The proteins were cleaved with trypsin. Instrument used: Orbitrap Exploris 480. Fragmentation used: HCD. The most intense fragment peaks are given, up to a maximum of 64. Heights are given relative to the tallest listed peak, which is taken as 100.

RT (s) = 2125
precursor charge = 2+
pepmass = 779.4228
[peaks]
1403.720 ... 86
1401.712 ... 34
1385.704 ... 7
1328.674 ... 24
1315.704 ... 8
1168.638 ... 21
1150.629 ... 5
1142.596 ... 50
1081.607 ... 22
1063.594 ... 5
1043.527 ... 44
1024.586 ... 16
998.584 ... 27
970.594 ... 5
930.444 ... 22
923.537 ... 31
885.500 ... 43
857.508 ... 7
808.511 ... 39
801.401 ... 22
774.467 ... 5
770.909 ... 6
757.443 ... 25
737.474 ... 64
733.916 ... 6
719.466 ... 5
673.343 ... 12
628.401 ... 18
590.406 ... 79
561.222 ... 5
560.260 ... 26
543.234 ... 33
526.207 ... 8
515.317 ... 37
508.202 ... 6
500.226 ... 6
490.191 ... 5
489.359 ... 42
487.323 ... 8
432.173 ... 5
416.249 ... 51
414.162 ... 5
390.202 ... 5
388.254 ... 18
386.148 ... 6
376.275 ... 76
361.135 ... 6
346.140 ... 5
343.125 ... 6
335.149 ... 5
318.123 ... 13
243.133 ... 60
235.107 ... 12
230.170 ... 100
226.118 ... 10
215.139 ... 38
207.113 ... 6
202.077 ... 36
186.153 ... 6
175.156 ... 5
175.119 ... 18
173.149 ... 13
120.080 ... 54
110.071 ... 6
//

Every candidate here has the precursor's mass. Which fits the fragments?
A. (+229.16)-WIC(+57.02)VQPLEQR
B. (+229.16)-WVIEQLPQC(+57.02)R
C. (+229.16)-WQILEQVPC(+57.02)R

Option B. Matched b and y ion counts: 3 for A, 14 for B and 4 for C.

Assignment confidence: near certain
Assignments: 175.119 = y1 | 335.149 = y2 | 560.260 = y4 | 673.343 = y5 | 801.401 = y6 | 930.444 = y7 | 1043.527 = y8 | 1142.596 = y9 | 416.249 = b1 | 515.317 = b2 | 628.401 = b3 | 757.443 = b4 | 885.500 = b5 | 998.584 = b6 | 318.123 = y2-NH3 | 543.234 = y4-NH3 | 388.254 = a1 | 487.323 = a2 | 857.508 = a5 | 970.594 = a6 | 770.909 = precursor-NH3++ | 386.148 = PQC(+57.02) internal | 230.170 = cleaved tag